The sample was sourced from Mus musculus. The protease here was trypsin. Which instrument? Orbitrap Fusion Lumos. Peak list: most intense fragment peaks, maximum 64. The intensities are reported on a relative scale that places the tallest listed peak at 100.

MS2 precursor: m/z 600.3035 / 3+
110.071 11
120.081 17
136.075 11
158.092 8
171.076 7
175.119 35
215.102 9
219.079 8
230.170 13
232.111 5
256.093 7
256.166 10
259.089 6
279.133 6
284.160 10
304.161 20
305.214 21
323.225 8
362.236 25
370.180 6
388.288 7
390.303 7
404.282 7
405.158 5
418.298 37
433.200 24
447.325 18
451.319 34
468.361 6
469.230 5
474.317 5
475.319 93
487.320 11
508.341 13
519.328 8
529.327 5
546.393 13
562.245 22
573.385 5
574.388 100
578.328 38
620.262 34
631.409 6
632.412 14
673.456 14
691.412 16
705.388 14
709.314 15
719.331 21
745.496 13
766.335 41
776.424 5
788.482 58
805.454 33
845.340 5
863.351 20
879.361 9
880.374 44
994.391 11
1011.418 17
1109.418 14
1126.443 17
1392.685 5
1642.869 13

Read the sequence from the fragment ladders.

Charge 3+ and m/z 600.3035 put the neutral mass of the precursor at 1797.889 Da.

From a start of water plus a proton (19.018), the y ions read from the C-terminal end:
y1 175.119: +156.101 = R
y2 304.161: +129.042 = E
y3 433.200: +129.039 = E
y4 562.245: +129.045 = E
y5 709.314: +147.069 = F
y6 766.335: +57.021 = G
y7 880.374: +114.039 = N
y8 1011.418: +131.044 = M
y9 1126.443: +115.025 = D
Last y ion to MH+: 672.45 = a gap, left open

b series, read from the N-terminus, starting from a proton (1.007):
b1 362.236: +361.229 = G with the terminal +304.21
b2 475.319: +113.083 = L/I
b3 574.388: +99.069 = V
b4 673.456: +99.068 = V
b5 788.482: +115.026 = D

Answer: the peptide is (+304.21)-GLVVDMNGFEEER, with calculated mass 1797.889 Da. These steps cannot tell L from I.

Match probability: 99%
Peaks accounted for: 574.39: b3; 475.32: b2; 788.48: b5; 880.37: y7; 766.34: y6; 175.12: y1; 362.24: b1; 433.20: y3; 562.25: y4; 719.33: y12++; 305.21: whole tag; 863.35: y7-NH3; 304.16: y2; 447.33: a2; 120.08: immonium F; 1011.42: y8; 1126.44: y9; 709.31: y5; 1109.42: y9-NH3; 673.46: b4; 546.39: a3; 994.39: y8-NH3; 215.10: int. VD; 158.09: y1-NH3